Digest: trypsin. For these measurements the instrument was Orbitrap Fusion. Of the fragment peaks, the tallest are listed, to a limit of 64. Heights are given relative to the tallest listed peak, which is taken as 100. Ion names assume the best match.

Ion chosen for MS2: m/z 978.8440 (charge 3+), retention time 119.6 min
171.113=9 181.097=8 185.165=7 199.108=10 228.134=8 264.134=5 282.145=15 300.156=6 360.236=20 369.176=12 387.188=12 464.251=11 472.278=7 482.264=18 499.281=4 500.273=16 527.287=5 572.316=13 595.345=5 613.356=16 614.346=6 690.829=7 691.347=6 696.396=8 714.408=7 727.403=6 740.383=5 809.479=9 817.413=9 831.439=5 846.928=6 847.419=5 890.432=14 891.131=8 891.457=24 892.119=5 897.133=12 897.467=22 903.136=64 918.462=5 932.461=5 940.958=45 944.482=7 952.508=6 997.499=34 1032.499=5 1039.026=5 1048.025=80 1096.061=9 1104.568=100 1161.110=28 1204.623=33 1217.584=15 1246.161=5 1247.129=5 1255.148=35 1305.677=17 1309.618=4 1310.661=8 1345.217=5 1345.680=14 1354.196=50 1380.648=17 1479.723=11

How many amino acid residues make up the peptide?
29 residues.

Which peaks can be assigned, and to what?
{"171.113": "internal GI", "181.097": "internal PT-H2O", "199.108": "internal PT", "228.134": "b3", "282.145": "internal PTT-H2O", "300.156": "internal PTT", "360.236": "y3", "387.188": "internal PTTS", "500.273": "internal PTTSI", "527.287": "b6", "572.316": "y5", "613.356": "internal PTTSIL", "690.829": "y13++", "727.403": "b8", "817.413": "y8", "846.928": "y16++", "890.432": "y17++", "903.136": "y26+++", "918.462": "y9", "940.958": "y18++", "997.499": "y19++", "1032.499": "y10", "1039.026": "y20-H2O++", "1048.025": "y20++", "1096.061": "y21-NH3++", "1104.568": "y21++", "1161.110": "y22++", "1204.623": "y23++", "1217.584": "y12", "1255.148": "y24++", "1305.677": "y25++", "1345.680": "y26-NH3++", "1354.196": "y26++", "1380.648": "y13", "1479.723": "y14"}

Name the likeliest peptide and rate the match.
GGIPTTSILTITSNVVYGQNTGSTPDGRK
Assignment confidence: 99%